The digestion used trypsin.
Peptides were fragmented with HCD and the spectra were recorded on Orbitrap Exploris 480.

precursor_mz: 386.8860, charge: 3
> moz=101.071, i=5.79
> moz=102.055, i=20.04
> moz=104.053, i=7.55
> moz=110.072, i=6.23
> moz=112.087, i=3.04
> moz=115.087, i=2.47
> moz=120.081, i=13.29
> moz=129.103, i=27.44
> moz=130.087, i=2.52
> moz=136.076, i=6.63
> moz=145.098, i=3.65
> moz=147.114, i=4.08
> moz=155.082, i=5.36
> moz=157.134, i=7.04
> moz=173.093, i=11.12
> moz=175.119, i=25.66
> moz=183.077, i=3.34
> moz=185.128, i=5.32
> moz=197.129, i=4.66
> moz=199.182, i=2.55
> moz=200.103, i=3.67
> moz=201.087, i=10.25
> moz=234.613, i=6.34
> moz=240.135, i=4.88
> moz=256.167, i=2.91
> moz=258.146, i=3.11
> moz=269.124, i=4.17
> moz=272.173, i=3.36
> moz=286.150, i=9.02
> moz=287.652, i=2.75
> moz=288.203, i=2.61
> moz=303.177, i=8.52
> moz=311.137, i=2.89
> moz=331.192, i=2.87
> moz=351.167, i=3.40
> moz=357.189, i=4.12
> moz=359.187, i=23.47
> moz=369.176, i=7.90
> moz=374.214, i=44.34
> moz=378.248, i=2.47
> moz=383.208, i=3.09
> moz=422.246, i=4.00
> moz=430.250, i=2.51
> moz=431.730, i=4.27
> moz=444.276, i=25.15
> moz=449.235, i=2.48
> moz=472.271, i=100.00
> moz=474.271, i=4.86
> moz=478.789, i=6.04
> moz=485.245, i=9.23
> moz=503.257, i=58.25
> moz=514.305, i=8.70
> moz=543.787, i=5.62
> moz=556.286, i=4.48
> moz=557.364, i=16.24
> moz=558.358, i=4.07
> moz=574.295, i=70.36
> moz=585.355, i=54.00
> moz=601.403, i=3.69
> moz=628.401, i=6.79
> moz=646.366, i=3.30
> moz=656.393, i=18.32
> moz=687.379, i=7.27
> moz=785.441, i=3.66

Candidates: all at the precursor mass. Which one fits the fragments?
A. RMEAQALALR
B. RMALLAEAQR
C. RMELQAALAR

Answer: B

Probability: 0.99
Labelled peaks:
101.071,imm(Q)
102.055,imm(E)
104.053,imm(M)
112.087,imm(R-NH3)
157.134,int. AL-CO
173.093,int. AE-CO
175.119,y1
183.077,int. AE-H2O
185.128,int. AL
200.103,int. AQ
201.087,int. AE
286.150,y2-NH3
287.652,y5 2+
303.177,y2
331.192,a3
357.189,y3-NH3
359.187,b3
374.214,y3
444.276,a4
472.271,b4
485.245,y4-H2O
503.257,y4
556.286,y5-H2O
557.364,a5
574.295,y5
585.355,b5
628.401,a6
656.393,b6
687.379,y6
785.441,b7